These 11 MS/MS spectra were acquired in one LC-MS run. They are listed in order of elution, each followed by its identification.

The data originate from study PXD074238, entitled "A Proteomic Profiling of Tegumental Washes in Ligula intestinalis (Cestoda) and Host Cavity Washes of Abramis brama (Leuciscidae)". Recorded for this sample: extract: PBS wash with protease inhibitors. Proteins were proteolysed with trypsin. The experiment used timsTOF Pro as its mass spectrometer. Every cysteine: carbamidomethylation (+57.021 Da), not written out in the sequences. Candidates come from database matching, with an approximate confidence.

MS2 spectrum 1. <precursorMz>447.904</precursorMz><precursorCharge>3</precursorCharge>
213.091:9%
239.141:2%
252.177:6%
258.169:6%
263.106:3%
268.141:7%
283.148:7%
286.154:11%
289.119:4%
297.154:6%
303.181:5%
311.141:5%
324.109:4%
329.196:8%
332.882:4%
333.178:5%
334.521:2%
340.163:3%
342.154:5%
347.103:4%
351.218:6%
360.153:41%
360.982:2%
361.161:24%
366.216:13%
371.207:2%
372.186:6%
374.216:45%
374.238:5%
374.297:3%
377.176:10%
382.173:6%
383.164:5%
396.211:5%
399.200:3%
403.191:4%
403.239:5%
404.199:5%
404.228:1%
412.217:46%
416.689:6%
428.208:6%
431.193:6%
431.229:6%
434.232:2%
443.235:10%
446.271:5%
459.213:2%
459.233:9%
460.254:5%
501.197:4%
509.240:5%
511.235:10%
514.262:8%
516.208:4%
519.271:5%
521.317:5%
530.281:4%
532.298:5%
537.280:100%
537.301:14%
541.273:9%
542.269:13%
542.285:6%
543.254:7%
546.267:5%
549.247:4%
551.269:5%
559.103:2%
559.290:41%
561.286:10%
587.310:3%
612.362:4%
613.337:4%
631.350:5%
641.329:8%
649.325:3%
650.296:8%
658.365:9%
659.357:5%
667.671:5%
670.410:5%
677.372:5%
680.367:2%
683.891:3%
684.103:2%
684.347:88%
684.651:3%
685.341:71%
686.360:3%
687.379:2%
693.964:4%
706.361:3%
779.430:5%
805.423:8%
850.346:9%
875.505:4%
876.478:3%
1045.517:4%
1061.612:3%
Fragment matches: 303.181 (y2 +QR); 374.216 (y3 +A); 537.280 (y4 +Y); 684.347 (y5 +F); 1045.517 (y8 +DFV); 412.217 (b4); 559.290 (b5 +F); 658.365 (b6 +V); 805.423 (b7 +F); 286.154 (y2-NH3); 519.271 (y4-H2O); 514.262 (y8-H2O 2+); 541.273 (b5-H2O); 542.269 (b5-NH3); 641.329 (b6-NH3); 263.106 (DF internal); 283.148 (FY-CO internal); 311.141 (FY internal); 431.193 (APDF internal); 509.240 (DFVF internal)
Match: KAPDFVFYAQR [almost certain]
Calculated monoisotopic mass: 1340.6877 Da
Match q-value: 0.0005
Residues whose order the peaks leave open: K1-P3, Q10-R11

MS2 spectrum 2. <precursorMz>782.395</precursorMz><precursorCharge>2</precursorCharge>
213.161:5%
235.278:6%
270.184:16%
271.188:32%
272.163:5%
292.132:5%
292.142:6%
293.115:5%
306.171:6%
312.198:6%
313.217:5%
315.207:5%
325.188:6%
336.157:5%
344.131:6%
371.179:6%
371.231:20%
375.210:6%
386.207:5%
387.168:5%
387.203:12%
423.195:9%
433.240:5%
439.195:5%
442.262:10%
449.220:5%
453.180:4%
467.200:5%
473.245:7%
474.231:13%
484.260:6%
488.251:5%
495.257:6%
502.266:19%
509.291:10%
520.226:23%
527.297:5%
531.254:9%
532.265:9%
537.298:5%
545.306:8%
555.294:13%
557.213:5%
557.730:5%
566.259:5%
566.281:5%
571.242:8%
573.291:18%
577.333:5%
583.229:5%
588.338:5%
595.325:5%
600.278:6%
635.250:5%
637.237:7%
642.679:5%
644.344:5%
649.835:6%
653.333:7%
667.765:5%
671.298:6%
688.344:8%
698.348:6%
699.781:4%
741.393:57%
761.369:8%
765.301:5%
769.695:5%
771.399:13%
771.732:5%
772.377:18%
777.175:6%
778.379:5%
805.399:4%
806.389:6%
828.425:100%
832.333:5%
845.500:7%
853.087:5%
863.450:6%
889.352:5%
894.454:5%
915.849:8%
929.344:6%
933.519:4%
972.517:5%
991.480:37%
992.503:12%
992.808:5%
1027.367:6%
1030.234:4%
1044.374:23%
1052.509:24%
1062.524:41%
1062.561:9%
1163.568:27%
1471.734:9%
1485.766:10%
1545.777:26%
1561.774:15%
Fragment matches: 387.203 (y3 +PDR); 474.231 (y4 +S); 531.254 (y5 +G); 644.344 (y6 +L); 741.393 (y7 +P); 828.425 (y8 +S); 991.480 (y9 +Y); 1062.524 (y10 +A); 1163.568 (y11 +T); 270.184 (b3 +GLV); 502.266 (b5 +MT); 573.291 (y11-H2O 2+); 688.344 (y13-H2O 2+); 484.260 (b5-H2O); 555.294 (b6-H2O); 805.399 (b8-H2O); 336.157 (TAY internal); 467.200 (MTAY internal)
Match: GLVMTAYSPLGSPDR [almost certain]
Calculated monoisotopic mass: 1562.7763 Da
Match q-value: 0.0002
Residues whose order the peaks leave open: G1-V3, P13-R15

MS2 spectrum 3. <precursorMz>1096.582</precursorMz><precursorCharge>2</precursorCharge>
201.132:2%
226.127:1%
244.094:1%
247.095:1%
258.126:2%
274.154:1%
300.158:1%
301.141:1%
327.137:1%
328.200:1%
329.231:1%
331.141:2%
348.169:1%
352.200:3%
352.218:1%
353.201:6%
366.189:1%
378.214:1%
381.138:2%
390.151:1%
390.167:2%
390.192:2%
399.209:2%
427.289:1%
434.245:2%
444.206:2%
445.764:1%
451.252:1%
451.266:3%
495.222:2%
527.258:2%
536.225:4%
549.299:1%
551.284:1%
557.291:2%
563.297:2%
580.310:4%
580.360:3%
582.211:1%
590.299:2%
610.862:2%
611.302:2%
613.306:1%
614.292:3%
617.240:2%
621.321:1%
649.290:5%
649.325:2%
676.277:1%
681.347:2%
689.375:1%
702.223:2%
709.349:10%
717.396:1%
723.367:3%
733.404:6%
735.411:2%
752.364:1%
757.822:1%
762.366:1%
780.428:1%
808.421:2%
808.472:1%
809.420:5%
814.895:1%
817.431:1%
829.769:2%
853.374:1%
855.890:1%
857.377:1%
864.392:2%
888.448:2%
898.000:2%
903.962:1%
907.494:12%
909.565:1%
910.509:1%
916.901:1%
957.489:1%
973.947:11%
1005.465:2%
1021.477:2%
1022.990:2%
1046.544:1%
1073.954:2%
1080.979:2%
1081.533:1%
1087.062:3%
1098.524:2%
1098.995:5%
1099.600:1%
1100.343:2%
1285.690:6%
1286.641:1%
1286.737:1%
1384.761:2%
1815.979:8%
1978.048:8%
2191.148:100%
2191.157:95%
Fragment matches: 733.404 (y7); 1285.690 (y12); 1384.761 (y13 +V); 1978.048 (y18); 352.200 (b3 +TLH); 451.266 (b4 +V); 580.310 (b5 +E); 709.349 (b6 +E); 808.421 (b7 +V); 907.494 (b8 +V); 328.200 (y3-NH3); 551.284 (b10-NH3 2+); 780.428 (a7)
Match: TLHVEEVVPNVIEPSFGIGR [highly likely]
Calculated monoisotopic mass: 2191.1637 Da
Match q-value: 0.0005
Residues whose order the peaks leave open: T1-L2, P9-E13, P14-R20

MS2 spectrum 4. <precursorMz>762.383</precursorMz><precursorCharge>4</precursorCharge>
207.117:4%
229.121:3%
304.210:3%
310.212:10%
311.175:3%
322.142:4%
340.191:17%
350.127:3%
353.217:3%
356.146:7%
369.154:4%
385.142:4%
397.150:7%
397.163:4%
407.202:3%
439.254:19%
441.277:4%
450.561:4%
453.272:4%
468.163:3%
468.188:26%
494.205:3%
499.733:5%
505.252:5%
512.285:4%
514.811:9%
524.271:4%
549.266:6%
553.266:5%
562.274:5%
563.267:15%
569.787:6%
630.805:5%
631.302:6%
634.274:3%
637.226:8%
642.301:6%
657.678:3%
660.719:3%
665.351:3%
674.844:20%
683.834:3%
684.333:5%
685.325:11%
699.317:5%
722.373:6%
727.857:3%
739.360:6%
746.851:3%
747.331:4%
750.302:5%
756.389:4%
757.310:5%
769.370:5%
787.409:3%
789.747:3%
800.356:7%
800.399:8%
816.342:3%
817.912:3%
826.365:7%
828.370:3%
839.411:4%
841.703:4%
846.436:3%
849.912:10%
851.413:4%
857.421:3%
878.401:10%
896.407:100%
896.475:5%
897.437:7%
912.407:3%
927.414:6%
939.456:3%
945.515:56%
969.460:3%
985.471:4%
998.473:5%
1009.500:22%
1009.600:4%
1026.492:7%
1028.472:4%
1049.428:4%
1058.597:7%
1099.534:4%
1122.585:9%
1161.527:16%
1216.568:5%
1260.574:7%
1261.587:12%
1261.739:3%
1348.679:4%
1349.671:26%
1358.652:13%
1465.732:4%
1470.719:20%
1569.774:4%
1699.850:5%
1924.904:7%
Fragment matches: 512.285 (y4); 684.333 (y6 +GD); 896.407 (y8 +PD); 1009.500 (y9 +L); 505.252 (y9 2+); 1122.585 (y10 +I); 1348.679 (y12 +PE); 674.844 (y12 2+); 739.360 (y13 2+ +E); 322.142 (b3 +YAS); 1161.527 (b10); 1260.574 (b11 +V); 630.805 (b11 2+); 1470.719 (b13 +PI); 1569.774 (b14 +V); 849.912 (b15 2+ +E); 1924.904 (b17 +PE); 878.401 (y8-H2O); 310.212 (IVP internal); 340.191 (PEI internal); 356.146 (EPE internal); 439.254 (PIVE internal); 453.272 (PEIL internal); 637.226 (PDGDHD internal); 665.351 (PIVEPE internal); 631.302 (b11 2+ M+1)
Match: YASICQMHGIVPIVEPEILPDGDHDLK [highly likely]
Calculated monoisotopic mass: 3045.4940 Da
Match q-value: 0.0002
Residues whose order the peaks leave open: Y1-S3, I4-I10, P12-I13, P16-E17, P20-D21, G22-D23, H24-K27

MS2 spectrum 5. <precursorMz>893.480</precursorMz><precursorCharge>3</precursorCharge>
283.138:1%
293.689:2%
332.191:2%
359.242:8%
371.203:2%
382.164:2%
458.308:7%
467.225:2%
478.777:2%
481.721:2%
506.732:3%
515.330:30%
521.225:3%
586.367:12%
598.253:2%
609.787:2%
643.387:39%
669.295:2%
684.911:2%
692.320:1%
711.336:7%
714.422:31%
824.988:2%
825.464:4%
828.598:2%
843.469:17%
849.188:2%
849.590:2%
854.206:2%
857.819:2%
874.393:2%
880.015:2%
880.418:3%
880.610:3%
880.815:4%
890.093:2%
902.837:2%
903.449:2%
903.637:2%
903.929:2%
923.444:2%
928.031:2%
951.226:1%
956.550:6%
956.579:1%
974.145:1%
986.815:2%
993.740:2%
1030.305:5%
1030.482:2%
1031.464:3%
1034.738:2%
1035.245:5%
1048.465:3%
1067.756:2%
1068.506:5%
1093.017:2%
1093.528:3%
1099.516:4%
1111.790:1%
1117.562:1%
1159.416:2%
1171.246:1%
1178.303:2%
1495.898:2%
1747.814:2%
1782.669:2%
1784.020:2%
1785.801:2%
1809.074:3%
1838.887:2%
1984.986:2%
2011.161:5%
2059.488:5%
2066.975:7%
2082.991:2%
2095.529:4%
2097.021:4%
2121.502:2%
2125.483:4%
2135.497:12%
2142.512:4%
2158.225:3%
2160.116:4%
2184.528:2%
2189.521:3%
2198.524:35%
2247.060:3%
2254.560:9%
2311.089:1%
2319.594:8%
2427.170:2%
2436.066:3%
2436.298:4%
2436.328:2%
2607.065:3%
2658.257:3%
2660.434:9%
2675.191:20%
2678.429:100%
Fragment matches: 332.191 (y4); 1495.898 (y14); 1809.074 (y17 +ALE); 2011.161 (y19 +AM); 2158.225 (y20 +F); 2436.298 (y22 +DY); 521.225 (b4); 2678.429 (precursor)
Match: ELDYFAMALEKPQRPFLAILGGAK [highly likely]
Calculated monoisotopic mass: 2677.4302 Da
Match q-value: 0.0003
Residues whose order the peaks leave open: E1-L2, D3-Y4, A6-M7, A8-E10, K11-L20, G21-K24

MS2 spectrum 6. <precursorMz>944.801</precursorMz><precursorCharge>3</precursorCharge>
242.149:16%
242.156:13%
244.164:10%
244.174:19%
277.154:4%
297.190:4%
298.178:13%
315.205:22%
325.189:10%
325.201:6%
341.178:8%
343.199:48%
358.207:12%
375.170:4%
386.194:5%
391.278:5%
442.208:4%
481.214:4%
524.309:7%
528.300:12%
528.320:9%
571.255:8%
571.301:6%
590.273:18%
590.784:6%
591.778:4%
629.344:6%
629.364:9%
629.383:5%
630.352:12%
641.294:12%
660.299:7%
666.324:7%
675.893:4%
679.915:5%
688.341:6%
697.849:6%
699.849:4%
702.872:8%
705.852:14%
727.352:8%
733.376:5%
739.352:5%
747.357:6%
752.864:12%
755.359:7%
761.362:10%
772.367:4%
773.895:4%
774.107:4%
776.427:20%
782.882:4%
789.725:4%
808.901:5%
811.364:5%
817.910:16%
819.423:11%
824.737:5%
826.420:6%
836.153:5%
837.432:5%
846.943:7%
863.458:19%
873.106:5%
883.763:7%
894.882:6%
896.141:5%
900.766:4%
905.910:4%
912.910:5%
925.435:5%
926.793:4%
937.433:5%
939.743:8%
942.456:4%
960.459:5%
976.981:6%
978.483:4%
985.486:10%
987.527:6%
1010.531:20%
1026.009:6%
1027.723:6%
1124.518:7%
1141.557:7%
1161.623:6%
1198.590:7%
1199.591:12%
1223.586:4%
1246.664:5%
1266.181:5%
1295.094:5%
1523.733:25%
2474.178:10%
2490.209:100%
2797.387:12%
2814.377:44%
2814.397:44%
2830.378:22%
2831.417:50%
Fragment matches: 244.164 (y2 +PK); 358.207 (y3 +N); 528.320 (y5 +GL); 629.364 (y6 +T); 776.427 (y7 +F); 863.458 (y8 +S); 1010.531 (y9 +F); 1141.557 (y10 +M); 1198.590 (y11 +G); 2490.209 (y22); 242.149 (b3 +ALG); 343.199 (b4 +T); 761.362 (b14 2+); 817.910 (b15 2+ +I); 985.486 (b18 2+ +GMF); 341.178 (y3-NH3); 590.784 (y11-H2O 2+); 826.420 (y15-H2O 2+); 325.189 (b4-H2O); 688.341 (b13-H2O 2+); 752.864 (b14-NH3 2+); 808.901 (b15-H2O 2+); 442.208 (PGTW internal)
Match: ALGTPGTWEHITEQIGMFSFTGLNPK [highly likely]
Calculated monoisotopic mass: 2831.3953 Da
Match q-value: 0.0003
Residues whose order the peaks leave open: A1-G3, P5-Q14, G22-L23, P25-K26

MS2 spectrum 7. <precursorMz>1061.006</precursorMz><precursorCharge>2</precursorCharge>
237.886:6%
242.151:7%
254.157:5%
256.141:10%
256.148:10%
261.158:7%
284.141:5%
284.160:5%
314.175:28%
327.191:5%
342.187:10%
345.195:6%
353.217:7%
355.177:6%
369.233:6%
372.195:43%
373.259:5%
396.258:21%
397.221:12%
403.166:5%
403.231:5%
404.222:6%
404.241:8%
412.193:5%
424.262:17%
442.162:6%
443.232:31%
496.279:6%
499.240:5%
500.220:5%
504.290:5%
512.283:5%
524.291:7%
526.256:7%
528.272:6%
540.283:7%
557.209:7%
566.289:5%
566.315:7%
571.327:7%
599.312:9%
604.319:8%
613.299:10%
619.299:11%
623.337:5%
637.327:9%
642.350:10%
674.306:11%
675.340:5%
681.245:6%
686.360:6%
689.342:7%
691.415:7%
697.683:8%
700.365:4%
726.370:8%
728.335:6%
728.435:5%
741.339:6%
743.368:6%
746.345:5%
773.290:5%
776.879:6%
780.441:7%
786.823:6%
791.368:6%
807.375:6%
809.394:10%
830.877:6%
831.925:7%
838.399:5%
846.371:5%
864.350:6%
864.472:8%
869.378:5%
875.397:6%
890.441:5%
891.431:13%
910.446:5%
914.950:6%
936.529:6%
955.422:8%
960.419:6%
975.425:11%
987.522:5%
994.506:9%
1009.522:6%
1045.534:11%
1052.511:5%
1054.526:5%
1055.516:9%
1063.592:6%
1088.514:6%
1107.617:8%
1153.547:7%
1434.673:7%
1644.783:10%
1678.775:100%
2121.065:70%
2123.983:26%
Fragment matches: 261.158 (y2 +NK); 403.231 (y4 +AA); 566.289 (y5 +Y); 637.327 (y6 +A); 1153.547 (y10); 791.368 (y13 2+ +WIE); 1678.775 (y14 +P); 372.195 (b3 +(pyro)-QFL); 443.232 (b4 +A); 540.283 (b5 +P); 726.370 (b6 +W); 1055.516 (b9 +IES); 830.877 (y14-H2O 2+); 1052.511 (precursor-NH3 2+); 355.177 (APW internal); 397.221 (PWI internal); 613.299 (PWIES internal)
Match: (pyro)-QFLAPWIESQDWAYAANK [almost certain]
Calculated monoisotopic mass: 2120.0003 Da
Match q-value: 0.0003
Residues whose order the peaks leave open: Q1-L3, I7-E8, Q10-W12, N17-K18

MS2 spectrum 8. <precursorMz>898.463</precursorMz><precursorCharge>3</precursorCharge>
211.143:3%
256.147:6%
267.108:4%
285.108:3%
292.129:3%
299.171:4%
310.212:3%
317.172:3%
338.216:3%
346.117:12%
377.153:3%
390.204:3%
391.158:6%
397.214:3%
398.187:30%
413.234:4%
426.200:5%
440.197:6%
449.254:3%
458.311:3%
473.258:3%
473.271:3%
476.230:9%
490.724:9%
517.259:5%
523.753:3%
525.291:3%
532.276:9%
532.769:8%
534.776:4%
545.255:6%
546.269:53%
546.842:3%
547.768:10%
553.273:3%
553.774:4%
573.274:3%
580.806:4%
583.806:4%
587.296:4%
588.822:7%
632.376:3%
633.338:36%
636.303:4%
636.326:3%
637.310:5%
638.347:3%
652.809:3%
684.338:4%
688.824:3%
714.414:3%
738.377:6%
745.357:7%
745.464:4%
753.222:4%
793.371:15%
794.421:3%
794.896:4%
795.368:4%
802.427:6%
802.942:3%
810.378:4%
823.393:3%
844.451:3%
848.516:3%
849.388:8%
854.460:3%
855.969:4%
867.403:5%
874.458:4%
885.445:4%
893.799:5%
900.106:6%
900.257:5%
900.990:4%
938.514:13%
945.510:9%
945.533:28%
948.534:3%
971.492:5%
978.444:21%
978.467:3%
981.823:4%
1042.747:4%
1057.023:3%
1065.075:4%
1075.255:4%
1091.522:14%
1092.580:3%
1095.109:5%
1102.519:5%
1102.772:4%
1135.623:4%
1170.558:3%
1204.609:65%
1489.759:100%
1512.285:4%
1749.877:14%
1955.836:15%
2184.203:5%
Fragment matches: 636.326 (y5); 945.533 (y8 +PLV); 473.271 (y8 2+); 1092.580 (y9 +F); 1489.759 (y12 +PWN); 267.108 (b2 +HE); 633.338 (b6); 317.172 (b6 2+); 793.371 (b7 +C); 978.444 (b9 +GQ); 1091.522 (b10 +I); 546.269 (b10 2+); 1204.609 (b11 +I); 971.492 (b17-NH3 2+); 211.143 (PI internal); 299.171 (GQI internal); 310.212 (PLV internal); 346.117 (CGQ internal); 545.255 (PWNF internal)
Match: HEPIGVCGQIIPWNFPLVMTAWK [highly likely]
Calculated monoisotopic mass: 2692.3658 Da
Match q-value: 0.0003
Residues whose order the peaks leave open: H1-E2, P3-V6, G8-Q9, P12-N14, P16-V18, M19-K23

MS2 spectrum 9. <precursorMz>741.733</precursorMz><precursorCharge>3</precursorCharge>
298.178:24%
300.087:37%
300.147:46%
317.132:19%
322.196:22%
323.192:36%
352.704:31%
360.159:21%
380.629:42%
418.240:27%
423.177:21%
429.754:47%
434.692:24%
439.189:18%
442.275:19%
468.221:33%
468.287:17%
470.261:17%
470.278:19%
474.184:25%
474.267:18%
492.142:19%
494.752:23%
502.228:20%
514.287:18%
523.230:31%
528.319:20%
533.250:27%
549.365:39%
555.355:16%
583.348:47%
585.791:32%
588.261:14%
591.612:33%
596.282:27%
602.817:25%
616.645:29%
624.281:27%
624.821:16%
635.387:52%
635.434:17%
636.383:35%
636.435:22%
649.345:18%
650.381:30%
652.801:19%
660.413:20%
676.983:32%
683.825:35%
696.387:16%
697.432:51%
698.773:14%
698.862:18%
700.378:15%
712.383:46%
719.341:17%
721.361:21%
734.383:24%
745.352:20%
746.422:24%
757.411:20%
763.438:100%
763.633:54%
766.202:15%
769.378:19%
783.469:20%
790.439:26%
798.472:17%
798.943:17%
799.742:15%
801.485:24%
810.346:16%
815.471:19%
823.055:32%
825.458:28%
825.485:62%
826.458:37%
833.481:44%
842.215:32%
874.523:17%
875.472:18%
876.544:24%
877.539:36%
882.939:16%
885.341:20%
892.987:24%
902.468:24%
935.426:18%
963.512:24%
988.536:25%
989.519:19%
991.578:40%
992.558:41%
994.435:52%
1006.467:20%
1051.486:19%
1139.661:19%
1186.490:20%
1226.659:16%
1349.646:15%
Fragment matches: 635.387 (y5); 763.438 (y6 +Q); 876.544 (y7 +L); 470.261 (b5); 583.348 (b6 +I); 825.485 (b8 +IE); 988.536 (b9 +Y); 418.240 (y3-NH3); 746.422 (y6-NH3)
Match: IPTTGIIEYPFDLQSIIFR [highly likely]
Calculated monoisotopic mass: 2222.1987 Da
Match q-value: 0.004
Residues whose order the peaks leave open: I1-G5, I7-E8, P10-D12, S15-R19

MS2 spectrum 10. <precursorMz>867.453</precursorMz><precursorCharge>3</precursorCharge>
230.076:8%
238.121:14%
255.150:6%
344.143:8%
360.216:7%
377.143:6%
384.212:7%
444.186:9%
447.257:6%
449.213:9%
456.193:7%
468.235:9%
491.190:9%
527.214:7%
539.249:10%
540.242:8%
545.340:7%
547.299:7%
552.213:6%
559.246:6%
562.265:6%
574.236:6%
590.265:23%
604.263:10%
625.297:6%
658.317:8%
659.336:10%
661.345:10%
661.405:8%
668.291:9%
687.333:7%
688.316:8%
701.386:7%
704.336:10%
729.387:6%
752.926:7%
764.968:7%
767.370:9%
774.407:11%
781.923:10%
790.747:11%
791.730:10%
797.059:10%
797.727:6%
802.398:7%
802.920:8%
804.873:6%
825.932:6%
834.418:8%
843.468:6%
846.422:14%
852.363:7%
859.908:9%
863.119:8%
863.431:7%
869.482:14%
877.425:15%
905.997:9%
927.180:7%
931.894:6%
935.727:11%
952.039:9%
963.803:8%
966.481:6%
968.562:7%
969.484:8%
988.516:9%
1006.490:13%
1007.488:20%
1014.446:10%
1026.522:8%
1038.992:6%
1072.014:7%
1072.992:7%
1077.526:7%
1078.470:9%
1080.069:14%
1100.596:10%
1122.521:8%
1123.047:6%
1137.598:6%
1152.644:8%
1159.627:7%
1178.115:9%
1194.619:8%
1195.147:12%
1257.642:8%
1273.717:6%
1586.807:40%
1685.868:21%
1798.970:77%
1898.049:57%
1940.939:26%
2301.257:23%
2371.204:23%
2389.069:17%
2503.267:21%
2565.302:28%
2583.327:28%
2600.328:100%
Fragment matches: 447.257 (y4); 869.482 (y8); 968.562 (y9 +V); 729.387 (y14 2+); 1586.807 (y15 +E); 1685.868 (y16 +V); 1798.970 (y17 +I); 1898.049 (y18 +V); 1080.069 (y20 2+ +NF); 1137.598 (y21 2+ +D); 1194.619 (y22 2+ +N); 802.398 (b7); 2371.204 (y22-NH3); 539.249 (b5-NH3); 377.143 (DNF internal); 491.190 (NDNF internal)
Match: VINDNFVIVEGLMSTVHAITATQK [highly likely]
Calculated monoisotopic mass: 2599.3680 Da
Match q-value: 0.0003
Residues whose order the peaks leave open: V1-I2, N5-F6, G11-T15, H17-T20, A21-K24

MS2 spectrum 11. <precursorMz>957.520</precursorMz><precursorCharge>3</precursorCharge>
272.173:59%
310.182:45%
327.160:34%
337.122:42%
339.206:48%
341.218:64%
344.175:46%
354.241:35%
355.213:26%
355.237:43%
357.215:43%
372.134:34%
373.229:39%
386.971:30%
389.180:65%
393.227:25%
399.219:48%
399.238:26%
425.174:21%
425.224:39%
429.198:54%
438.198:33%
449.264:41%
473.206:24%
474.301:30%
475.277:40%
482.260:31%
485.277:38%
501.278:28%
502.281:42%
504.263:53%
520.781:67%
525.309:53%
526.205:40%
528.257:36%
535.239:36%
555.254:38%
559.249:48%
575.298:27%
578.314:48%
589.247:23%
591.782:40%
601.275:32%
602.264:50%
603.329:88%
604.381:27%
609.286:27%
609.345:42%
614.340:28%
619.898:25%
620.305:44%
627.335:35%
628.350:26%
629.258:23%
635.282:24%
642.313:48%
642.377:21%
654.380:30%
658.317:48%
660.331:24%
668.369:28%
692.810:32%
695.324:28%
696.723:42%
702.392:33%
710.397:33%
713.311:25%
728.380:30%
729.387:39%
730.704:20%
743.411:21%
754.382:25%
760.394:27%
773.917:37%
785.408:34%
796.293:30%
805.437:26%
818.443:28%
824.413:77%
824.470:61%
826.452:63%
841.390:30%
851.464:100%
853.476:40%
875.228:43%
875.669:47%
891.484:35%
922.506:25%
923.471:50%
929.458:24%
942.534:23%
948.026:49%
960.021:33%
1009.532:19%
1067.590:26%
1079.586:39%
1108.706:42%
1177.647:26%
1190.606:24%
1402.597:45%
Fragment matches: 272.173 (y2 +PR); 504.263 (y4 +MT); 603.329 (y5 +V); 1177.647 (y11); 528.257 (b5); 627.335 (b6 +V); 728.380 (b7 +T); 355.213 (y3-H2O); 502.281 (y9-H2O 2+); 310.182 (b3-H2O)
Match: EVVEAVTVVETPPMIVVGVVGYVMTPR [highly likely]
Calculated monoisotopic mass: 2869.5333 Da
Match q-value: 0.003
Residues whose order the peaks leave open: E1-A5, V8-V16, V17-Y22, M24-T25, P26-R27